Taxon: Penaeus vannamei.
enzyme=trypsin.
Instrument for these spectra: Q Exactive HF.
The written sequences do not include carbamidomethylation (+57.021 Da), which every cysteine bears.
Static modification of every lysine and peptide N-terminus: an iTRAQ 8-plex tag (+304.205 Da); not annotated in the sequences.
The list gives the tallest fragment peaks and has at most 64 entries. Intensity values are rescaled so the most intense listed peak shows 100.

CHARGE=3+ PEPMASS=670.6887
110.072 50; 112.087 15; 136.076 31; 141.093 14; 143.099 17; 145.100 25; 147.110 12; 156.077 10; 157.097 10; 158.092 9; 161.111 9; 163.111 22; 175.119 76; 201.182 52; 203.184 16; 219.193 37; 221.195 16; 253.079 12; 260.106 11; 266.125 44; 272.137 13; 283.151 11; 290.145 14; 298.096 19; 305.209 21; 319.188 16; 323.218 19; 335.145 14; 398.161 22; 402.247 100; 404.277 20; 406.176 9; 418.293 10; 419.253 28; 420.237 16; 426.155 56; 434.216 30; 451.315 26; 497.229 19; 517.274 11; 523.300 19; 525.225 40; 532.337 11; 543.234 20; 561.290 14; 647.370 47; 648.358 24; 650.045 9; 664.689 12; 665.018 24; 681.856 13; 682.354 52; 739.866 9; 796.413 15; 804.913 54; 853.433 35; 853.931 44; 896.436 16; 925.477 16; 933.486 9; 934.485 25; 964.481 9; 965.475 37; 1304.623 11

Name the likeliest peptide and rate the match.
NLDIERPSYTN[Deamidated]LNR
Match probability: 99%
Could also be: none

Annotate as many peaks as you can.
112.087: imm(R-NH3)
136.076: imm(Y)
158.092: y(1)-NH3
175.119: y(1)
272.137: y(2)-NH3
402.247: y(3)
419.253: b(1)
517.274: y(4)
523.300: b(6)(2+)
532.337: b(2)
561.290: y(9)(2+)
647.370: b(3)
664.689: prec-H2O(3+)
665.018: prec-NH3(3+)
682.354: y(11)(2+)
739.866: y(12)(2+)
796.413: y(13)(2+)
804.913: b(11)(2+)
965.475: y(8)